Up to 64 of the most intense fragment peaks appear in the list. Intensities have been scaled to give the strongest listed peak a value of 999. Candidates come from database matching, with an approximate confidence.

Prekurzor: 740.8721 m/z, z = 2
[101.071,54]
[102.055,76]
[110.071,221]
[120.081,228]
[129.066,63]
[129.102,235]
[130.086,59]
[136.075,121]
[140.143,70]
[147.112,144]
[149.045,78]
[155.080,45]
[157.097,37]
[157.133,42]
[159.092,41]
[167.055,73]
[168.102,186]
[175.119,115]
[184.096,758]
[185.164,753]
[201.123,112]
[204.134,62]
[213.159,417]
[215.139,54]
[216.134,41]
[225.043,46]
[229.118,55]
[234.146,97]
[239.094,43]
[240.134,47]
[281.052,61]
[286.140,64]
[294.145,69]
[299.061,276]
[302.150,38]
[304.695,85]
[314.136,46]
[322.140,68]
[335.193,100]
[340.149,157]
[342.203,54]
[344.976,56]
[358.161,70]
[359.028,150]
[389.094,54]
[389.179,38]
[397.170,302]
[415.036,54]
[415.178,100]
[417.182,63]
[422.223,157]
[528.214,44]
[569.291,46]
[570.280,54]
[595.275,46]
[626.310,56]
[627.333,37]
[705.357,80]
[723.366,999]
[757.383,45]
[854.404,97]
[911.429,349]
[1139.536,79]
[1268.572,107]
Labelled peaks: 147.11 -> y1 +K, 234.15 -> y2 +S, 335.19 -> y3 +T, 422.22 -> y4 +S, 569.29 -> y5 +F, 626.31 -> y6 +G, 723.37 -> y7 +P, 854.40 -> y8 +M, 911.43 -> y9 +G, 1139.54 -> y10 +K(succ), 1268.57 -> y11 +E, 213.16 -> b2 +IV, 342.20 -> b3 +E, 627.33 -> b5 +K(succ)G, 129.10 -> y1-H2O, 130.09 -> y1-NH3, 216.13 -> y2-H2O, 705.36 -> y7-H2O, 185.16 -> a2, 155.08 -> PG internal, 201.12 -> VE-CO internal, 229.12 -> VE internal, 286.14 -> K(succ)G internal, 302.15 -> PGF internal, 340.15 -> EK(succ)-H2O internal, 358.16 -> EK(succ) internal, 389.18 -> PGFS internal, 397.17 -> EK(succ)G-H2O internal, 415.18 -> EK(succ)G internal, 417.18 -> K(succ)GM internal, 102.06 -> imm. E, 120.08 -> imm. F
Possible peptides:
  IVEK(succ)GMPGFSTSK | probable, 90%
PTMs: succinylation on K4
Calculated monoisotopic mass: 1479.7279 Da
Precursor mass error: +1.2 ppm
Cleavages seen: 11 of 12
Protein match: Isovaleryl-CoA dehydrogenase, mitochondrial (Ivd, Q9JHI5)
Location: 227-239
Measured neutral mass: 1479.730 Da
Stretches of unproven order: I1-V2

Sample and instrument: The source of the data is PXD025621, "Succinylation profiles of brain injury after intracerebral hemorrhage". The analysed material came from Mus musculus. Recorded for this sample: strain: C57BL/6; material: brain tissue; treatment: sham (saline injection); time: 3 days after surgery; extract: succinyllysine-enriched peptides. Protein digestion was performed with trypsin. Acquisition: HCD on Q Exactive HF.